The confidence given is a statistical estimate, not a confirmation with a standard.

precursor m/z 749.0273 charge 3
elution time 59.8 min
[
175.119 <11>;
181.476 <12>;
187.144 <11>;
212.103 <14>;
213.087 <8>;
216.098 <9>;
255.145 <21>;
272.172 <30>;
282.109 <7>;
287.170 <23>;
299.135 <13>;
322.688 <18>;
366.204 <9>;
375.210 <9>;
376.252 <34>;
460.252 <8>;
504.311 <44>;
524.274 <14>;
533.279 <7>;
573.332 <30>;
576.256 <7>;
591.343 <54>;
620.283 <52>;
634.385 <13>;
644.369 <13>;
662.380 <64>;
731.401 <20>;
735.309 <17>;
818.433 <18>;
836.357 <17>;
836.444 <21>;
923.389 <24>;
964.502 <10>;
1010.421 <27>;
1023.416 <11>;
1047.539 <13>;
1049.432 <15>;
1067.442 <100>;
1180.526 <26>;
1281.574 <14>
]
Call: [TMTpro]-AQSASSQTLGSSTDC[Carbamidomethyl]STPR
Match confidence: 0.99
Lower-ranked matches: none
Modified residues: a TMTpro tag on the N-terminus and carbamidomethylation on C15; Chemical formula: C82[13C]7H150N26[15N]2O37S; Theoretical neutral mass: 2244.0613 Da; Error: -0.5 ppm; Cleavages seen: 16 of 18; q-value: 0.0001; Species: Mus musculus
Assigned peaks:
[
175.119 <11> = y1;
181.476 <12> = unassigned;
187.144 <11> = unassigned;
212.103 <14> = unassigned;
213.087 <8> = unassigned;
216.098 <9> = internal-QS;
255.145 <21> = y2-NH3;
272.172 <30> = y2;
282.109 <7> = unassigned;
287.170 <23> = unassigned;
299.135 <13> = unassigned;
322.688 <18> = unassigned;
366.204 <9> = unassigned;
375.210 <9> = unassigned;
376.252 <34> = b1;
460.252 <8> = y4;
504.311 <44> = b2;
524.274 <14> = unassigned;
533.279 <7> = unassigned;
573.332 <30> = b3-H2O;
576.256 <7> = unassigned;
591.343 <54> = b3;
620.283 <52> = y5;
634.385 <13> = a4;
644.369 <13> = b4-H2O;
662.380 <64> = b4;
731.401 <20> = b5-H2O;
735.309 <17> = y6;
818.433 <18> = b6-H2O;
836.357 <17> = y7;
836.444 <21> = b6;
923.389 <24> = y8;
964.502 <10> = b7;
1010.421 <27> = y9;
1023.416 <11> = unassigned;
1047.539 <13> = b8-H2O;
1049.432 <15> = y10-H2O;
1067.442 <100> = y10;
1180.526 <26> = y11;
1281.574 <14> = y12
]

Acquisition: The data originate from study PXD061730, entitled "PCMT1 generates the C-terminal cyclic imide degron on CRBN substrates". The study covers Homo sapiens and Mus musculus. Conditions of this sample: run type: fraction series; material: hippocampus; tmt channels: wild type and Crbn knockout mice (4 each); fraction: 14. Digestion: trypsin. Data were collected with HCD fragmentation on Orbitrap Eclipse.